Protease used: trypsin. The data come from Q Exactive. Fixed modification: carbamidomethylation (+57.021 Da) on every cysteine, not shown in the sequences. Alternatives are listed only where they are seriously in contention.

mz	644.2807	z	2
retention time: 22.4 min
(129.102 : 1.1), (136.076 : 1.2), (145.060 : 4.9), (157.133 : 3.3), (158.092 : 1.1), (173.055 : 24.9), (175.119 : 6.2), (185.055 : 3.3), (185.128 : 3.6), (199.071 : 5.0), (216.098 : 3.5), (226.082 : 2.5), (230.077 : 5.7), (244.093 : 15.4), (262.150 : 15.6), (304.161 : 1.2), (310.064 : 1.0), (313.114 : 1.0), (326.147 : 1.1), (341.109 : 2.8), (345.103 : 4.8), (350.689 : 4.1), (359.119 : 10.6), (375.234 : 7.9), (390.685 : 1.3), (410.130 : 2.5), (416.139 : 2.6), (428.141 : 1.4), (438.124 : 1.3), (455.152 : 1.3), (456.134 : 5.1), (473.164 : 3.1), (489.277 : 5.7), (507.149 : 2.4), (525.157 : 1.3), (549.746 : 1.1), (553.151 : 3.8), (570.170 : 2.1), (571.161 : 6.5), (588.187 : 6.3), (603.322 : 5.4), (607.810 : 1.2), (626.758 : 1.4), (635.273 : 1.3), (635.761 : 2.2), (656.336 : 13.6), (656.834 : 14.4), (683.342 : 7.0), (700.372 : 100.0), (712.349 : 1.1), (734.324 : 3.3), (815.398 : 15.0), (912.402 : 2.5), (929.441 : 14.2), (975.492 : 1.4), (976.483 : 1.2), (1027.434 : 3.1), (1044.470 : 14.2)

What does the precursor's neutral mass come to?
It comes to 1286.547 Da, via (m/z − 1.00728) × 2.

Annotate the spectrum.
y1 at 175.119 | y2 at 262.150 | y3 at 375.234 | y4 at 489.277 | y5 at 603.322 | y6 at 700.372 | y6++ at 350.689 | y7 at 815.398 | y8 at 929.441 | y9 at 1044.470 | b2 at 173.055 | b3 at 244.093 | b4 at 359.119 | b5 at 473.164 | b6 at 588.187 | y1-NH3 at 158.092 | y6-NH3 at 683.342 | y9-NH3 at 1027.434 | y10-NH3++ at 549.746 | b3-H2O at 226.082 | b4-H2O at 341.109 | b5-H2O at 455.152 | b5-NH3 at 456.134 | b6-NH3 at 571.161 | a2 at 145.060 | a3 at 216.098 | precursor-H2O++ at 635.273 | precursor-NH3++ at 635.761 | internal DN at 230.077 | internal PNN at 326.147 | internal DND at 345.103 | internal ADND at 416.139

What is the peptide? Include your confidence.
DGADNDPNNLSR, very strong, 99%

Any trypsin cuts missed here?
No missed sites.

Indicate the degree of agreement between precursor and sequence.
The calculated m/z is 644.2816, so the error is -1.5 ppm.